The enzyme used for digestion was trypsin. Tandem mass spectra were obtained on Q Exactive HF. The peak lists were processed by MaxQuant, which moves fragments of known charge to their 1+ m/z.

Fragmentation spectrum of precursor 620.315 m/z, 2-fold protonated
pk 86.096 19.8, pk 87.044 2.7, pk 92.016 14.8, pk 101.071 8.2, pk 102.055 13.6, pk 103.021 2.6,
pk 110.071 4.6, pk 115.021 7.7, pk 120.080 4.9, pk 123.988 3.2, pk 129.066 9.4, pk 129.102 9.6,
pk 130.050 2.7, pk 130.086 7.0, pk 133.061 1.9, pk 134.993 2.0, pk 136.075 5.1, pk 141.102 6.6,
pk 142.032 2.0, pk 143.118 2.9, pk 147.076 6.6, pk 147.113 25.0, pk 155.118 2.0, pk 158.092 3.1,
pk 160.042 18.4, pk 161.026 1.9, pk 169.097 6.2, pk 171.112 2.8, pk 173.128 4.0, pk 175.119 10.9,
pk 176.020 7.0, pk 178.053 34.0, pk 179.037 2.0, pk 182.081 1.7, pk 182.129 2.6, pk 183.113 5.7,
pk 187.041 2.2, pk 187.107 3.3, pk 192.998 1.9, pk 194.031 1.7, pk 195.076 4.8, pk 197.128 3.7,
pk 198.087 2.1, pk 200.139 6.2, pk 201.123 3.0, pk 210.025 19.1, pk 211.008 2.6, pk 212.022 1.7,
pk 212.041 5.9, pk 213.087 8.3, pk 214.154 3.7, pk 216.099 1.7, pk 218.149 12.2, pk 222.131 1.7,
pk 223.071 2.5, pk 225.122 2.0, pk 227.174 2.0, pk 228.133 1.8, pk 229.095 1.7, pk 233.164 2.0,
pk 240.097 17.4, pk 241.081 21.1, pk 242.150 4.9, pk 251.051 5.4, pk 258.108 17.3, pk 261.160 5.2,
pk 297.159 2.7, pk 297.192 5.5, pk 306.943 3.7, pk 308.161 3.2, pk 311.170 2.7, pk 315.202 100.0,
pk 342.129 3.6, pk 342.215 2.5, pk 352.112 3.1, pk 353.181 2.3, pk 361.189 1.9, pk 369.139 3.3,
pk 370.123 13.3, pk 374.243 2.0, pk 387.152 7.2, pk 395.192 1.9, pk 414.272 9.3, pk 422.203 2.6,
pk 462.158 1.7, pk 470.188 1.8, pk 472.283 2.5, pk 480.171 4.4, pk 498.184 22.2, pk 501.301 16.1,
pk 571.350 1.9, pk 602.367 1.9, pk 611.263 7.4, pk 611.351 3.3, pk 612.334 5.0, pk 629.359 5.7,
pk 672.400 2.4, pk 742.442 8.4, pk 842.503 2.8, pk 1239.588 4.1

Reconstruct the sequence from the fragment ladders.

Precursor at m/z 620.315 and 2+, hence neutral mass 1238.615 Da.

y ladder, starting at 19.018 for water plus a proton, read from the C-terminus:
y1 147.113: +128.095 = K
y2 218.149: +71.036 = A
y3 315.202: +97.053 = P
y4 414.272: +99.070 = V
y5 501.301: +87.029 = S
y6 629.359: +128.058 = Q
y7 742.442: +113.083 = L/I
From the last y ion to the whole peptide (MH+): 497.18 = a gap (residues unknown)

b ladder, read from the N-terminal end, beginning with a proton (1.007):
b? 241.081: +240.074 = a gap (residues unknown)
b? 370.123: +129.042 = E
b? 498.184: +128.061 = Q
b? 611.263: +113.079 = L/I

That gives <240.074>EQLQSVPAK; these steps do not settle the rest. Mass does not tell L from I, so L stands for either.

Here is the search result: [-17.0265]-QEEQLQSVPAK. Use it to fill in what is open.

- [-17.0265]-QE: calculated 240.075, observed 240.074
The peptide's calculated mass is 1238.614 Da.

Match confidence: high
Peak annotations:
ion	m/z
y3	315.202
y1	147.113
b4	498.184
b2	241.081
imm. L/I	86.096
internal-EQ-H2O	240.097
internal-EQ	258.108
y5	501.301
imm. E	102.055
b3	370.123
y2	218.149
y1-H2O	129.102
y4	414.272
y7	742.442
a2	213.087
imm. Q	101.071
b5	611.263
internal-EEQ	387.152
y1-NH3	130.086
internal-PA-CO	141.102
internal-PA	169.097
y2-H2O	200.139
y6	629.359
y3-H2O	297.192
y6-NH3	612.334
y5-H2O 2+	242.150
b4-H2O	480.171
internal-VP	197.128
a3	342.129
y6-H2O	611.351
internal-SV	187.107
internal-EEQ-H2O	369.139
b3-H2O	352.112
y2-NH3	201.123
b2-H2O	223.071
internal-QS-H2O	198.087
a4	470.188
internal-QS	216.099